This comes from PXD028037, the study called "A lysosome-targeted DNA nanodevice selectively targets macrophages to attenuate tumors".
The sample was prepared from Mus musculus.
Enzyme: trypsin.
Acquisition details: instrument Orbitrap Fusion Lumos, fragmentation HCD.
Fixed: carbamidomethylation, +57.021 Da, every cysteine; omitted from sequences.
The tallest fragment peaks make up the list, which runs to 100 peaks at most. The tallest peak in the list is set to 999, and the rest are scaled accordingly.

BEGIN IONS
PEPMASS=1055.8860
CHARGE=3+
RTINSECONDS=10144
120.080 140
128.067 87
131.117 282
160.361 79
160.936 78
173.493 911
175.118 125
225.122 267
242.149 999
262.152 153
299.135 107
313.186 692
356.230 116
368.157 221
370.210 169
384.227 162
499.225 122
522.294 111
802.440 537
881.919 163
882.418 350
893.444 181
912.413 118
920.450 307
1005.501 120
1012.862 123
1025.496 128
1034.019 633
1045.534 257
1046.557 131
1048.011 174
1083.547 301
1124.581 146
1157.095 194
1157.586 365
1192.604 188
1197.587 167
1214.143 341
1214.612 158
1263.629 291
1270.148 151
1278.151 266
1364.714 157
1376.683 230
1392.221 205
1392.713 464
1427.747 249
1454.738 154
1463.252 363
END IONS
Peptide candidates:
1) IQAAGGIELFVGGIGPDGHIAFNEPGSSLVSR, probable
Precursor error: +3.4 ppm | Intensity explained: 47% | Backbone bonds with an ion: 15 of 31 | Species: Mus musculus | Measured neutral mass: 3164.636 Da | Order not shown by the fragments: I1-Q2, G5-I7, E8-L9, G13-I14, G15-I20, N23-E24, P25-V30
Matched peaks: 175.118: y1 +R; 262.152: y2 +S; 802.440: y8; 1045.534: y10 +NE; 1192.604: y11 +F; 1263.629: y12 +A; 920.450: y18²⁺; 1005.501: y20²⁺ +GI; 1034.019: y21²⁺ +G; 1083.547: y22²⁺ +V; 1157.095: y23²⁺ +F; 1278.151: y25²⁺ +EL; 242.149: b2 +IQ; 313.186: b3 +A; 384.227: b4 +A; 1025.496: y21-NH3²⁺; 225.122: b2-NH3; 356.230: a4; 120.080: immonium F